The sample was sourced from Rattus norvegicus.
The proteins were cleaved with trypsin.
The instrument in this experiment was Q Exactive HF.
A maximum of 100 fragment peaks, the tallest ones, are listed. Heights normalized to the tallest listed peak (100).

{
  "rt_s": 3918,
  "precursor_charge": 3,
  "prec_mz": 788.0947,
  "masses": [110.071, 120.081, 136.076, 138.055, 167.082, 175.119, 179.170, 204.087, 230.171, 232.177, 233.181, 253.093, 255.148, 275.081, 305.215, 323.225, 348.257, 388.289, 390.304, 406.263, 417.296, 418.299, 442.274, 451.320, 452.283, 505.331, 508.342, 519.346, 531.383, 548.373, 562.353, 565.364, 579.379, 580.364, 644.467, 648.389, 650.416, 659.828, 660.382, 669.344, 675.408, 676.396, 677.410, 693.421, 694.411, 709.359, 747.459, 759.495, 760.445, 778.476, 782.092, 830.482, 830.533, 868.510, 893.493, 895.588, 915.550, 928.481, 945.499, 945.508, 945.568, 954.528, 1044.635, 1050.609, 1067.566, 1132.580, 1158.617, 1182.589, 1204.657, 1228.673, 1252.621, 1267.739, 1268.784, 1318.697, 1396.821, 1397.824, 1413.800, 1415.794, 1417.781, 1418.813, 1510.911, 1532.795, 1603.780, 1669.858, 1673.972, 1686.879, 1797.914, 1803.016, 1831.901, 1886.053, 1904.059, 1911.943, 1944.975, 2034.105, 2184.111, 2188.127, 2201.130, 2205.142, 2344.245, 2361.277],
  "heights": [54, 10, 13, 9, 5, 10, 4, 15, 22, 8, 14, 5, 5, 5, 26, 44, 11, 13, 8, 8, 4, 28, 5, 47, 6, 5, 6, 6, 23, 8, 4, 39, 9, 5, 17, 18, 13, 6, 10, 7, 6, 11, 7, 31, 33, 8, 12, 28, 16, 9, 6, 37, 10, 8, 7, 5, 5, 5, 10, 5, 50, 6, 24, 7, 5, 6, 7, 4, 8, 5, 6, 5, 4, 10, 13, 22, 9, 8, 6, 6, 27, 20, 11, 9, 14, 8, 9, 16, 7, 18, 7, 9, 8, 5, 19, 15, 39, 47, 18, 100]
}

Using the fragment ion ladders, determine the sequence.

The neutral mass of the precursor (m/z 788.0947, 3+) is 2361.262 Da.

y series | from C-terminus | start H2O + H+ (19.018):
y1 451.320: +432.302 = K(+304.21)
y2 565.364: +114.044 = N
y3 693.421: +128.057 = Q
y4 830.482: +137.061 = H
y5 945.508: +115.026 = D
y7 1158.617: +213.109 = possibly G + R, or N + V
y ion 1603.780: +445.163 = a gap of unknown composition
y ion 1831.901: +228.121 = possibly D + L/I, or E + V
y ion 1944.975: +113.074 = L/I
Delta mass, final y ion to intact peptide (MH+): 417.29 = L/I with the terminal +304.21

b series | from N-terminus | start H+ (1.007):
b1 418.299: +417.292 = L/I with the terminal +304.21
b2 531.383: +113.084 = L/I
b3 644.467: +113.084 = L/I
b4 759.495: +115.028 = D
b5 830.533: +71.038 = A
b6 945.568: +115.035 = D
b7 1044.635: +99.067 = V
b8 1204.657: +160.022 = C(+57.02)
b9 1318.697: +114.040 = N
b10 1417.781: +99.084 = V
b11 1532.795: +115.014 = D
b12 1669.858: +137.063 = H
b13 1797.914: +128.056 = Q
b14 1911.943: +114.029 = N
What is left from the last b ion to MH+ less water: 432.32 = K(+304.21)

It matches (tmtpro)-LLLDADVC(cam)NVDHQNK(tmtpro), which is 2361.261 Da by calculation. The mass differences alone cannot distinguish L from I.

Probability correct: 0.99
Assignments:
  110.071 immonium H
  305.215 whole tag
  390.304 a1+
  418.299 b1+
  451.320 y1+
  531.383 b2+
  565.364 y2+
  644.467 b3+
  659.828 y8++
  675.408 y3-H2O+
  676.396 y3-NH3+
  693.421 y3+
  709.359 y9++
  759.495 b4+
  782.092 precursor-H2O+++
  830.482 y4+
  830.533 b5+
  928.481 y5-NH3+
  945.508 y5+
  945.568 b6+
  1044.635 b7+
  1158.617 y7+
  1204.657 b8+
  1318.697 b9+
  1417.781 b10+
  1532.795 b11+
  1603.780 y11+
  1669.858 b12+
  1797.914 b13+
  1831.901 y13+
  1911.943 b14+
  1944.975 y14+